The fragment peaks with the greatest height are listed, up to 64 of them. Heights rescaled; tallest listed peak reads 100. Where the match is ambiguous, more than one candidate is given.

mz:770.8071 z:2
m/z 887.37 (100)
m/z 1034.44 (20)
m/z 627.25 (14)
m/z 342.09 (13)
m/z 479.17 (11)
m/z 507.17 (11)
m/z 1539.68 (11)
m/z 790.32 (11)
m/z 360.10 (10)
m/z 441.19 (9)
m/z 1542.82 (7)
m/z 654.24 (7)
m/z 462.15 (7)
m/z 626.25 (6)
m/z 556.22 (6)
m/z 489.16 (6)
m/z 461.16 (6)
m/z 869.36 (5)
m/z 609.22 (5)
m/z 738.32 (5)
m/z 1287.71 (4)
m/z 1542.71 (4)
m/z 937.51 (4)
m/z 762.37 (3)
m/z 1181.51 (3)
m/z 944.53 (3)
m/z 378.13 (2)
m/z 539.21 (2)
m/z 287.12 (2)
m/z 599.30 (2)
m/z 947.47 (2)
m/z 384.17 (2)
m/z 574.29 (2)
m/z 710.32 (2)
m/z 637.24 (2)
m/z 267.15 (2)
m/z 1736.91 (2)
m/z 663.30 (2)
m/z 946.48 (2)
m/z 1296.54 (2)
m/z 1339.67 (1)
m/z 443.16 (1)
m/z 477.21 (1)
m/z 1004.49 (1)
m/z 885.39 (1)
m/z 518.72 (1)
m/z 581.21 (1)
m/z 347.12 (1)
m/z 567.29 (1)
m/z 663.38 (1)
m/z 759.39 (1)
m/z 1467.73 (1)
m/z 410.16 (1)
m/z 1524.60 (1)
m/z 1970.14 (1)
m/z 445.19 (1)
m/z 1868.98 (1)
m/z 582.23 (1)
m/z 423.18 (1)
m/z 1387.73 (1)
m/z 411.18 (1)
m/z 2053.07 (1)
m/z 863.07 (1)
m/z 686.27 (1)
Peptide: EDDFFPYADGPHM
Posterior probability: 0.99
Lower-ranked matches: nothing close
Modified residues: none
Chemical formula: C70H89N15O23S
Matched intensity: 66%
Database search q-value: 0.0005
Source protein: Lysosomal alpha-mannosidase (Man2b1, O09159)
Position in protein: 374-386
Taxon: Mus musculus
Precursor neutral mass: 1539.600 Da
Order not shown by the fragments: E1-D2, H12-M13
Identified fragments:
y2 287.12
b3-H2O 342.09
b3 360.10
int DDF 378.13
y3 384.17
y4-H2O 423.18
y4 441.19
b4-H2O 489.16
b4 507.17
y5 556.22
a5 626.25
y6 627.25
b5 654.24
y7 790.32
y8-H2O 869.36
y8 887.37
y9 1034.44
y10 1181.51
y11 1296.54

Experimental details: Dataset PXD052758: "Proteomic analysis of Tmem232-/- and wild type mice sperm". In terms of species, the sample is from Mus musculus. Protease used: trypsin. Instrument | timsTOF Pro. Fragments with a clear isotope pattern were recalculated as singly charged ions.